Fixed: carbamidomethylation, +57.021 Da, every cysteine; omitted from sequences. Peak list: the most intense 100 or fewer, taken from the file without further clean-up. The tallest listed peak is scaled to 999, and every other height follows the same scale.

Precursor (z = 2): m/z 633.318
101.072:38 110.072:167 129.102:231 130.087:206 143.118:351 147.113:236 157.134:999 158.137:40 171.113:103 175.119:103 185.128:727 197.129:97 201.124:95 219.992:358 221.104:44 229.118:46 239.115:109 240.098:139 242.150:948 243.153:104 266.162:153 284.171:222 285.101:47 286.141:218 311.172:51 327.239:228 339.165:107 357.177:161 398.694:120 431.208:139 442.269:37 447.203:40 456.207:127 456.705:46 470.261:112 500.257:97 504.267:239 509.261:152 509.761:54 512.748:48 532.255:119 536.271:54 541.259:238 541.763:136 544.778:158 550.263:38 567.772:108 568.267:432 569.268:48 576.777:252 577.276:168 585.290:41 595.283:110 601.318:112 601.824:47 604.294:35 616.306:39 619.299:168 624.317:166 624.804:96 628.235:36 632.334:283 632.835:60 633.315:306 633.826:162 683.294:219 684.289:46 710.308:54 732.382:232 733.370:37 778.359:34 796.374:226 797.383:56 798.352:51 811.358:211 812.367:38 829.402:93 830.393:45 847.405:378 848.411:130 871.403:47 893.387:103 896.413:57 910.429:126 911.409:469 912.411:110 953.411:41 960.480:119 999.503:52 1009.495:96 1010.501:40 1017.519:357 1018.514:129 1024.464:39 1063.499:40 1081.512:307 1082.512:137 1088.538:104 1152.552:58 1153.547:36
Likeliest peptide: LAGLDLDHM[Oxidation]HK (0.99)
Theoretical neutral mass: 1264.6234 Da
Bonds covered: 10 of 10
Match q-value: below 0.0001
What each peak is:
110.072	imm(H)
129.102	y1-H2O
130.087	y1-NH3
143.118	int(GL-CO)
147.113	y1
157.134	a2
158.137	a2+i
171.113	int(GL)
185.128	b2
201.124	int(LD-CO)
229.118	int(LD)
242.150	b3
243.153	b3+i
266.162	y2-H2O
284.171	y2
285.101	int(HM[Oxidation])
286.141	int(GLD)
357.177	int(AGLD)
398.694	y6^2
431.208	y3
442.269	a5
447.203	y7-H2O^2
456.207	y7^2
456.705	y7^2+i
470.261	b5
504.267	y4-CH4SO
509.261	y9-CH4SO^2
509.761	y9-CH4SO^2+i
512.748	y8^2
532.255	y9-H2O^2
541.259	y9^2
541.763	y9^2+i
544.778	y10-CH4SO^2
567.772	y10-H2O^2
568.267	y4
569.268	y4+i
576.777	y10^2
577.276	y10^2+i
601.318	p-CH4SO^2
601.824	p-CH4SO^2+i
619.299	y5-CH4SO
624.317	p-H2O^2
624.804	p-NH3^2
633.315	p^2
683.294	y5
732.382	y6-CH4SO
796.374	y6
797.383	y6+i
847.405	y7-CH4SO
848.411	y7-CH4SO+i
893.387	y7-H2O
911.409	y7
912.411	y7+i
1017.519	y9-CH4SO
1018.514	y9-CH4SO+i
1063.499	y9-H2O
1081.512	y9
1082.512	y9+i
1152.552	y10
1153.547	y10+i

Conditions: Biological source: Drosophila melanogaster. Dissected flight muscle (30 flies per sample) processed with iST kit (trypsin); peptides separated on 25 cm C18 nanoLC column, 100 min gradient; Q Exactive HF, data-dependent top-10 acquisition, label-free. Recorded for this sample: material: flight muscle. The protease here was trypsin. Precursors were fragmented using HCD; instrument: Q Exactive HF.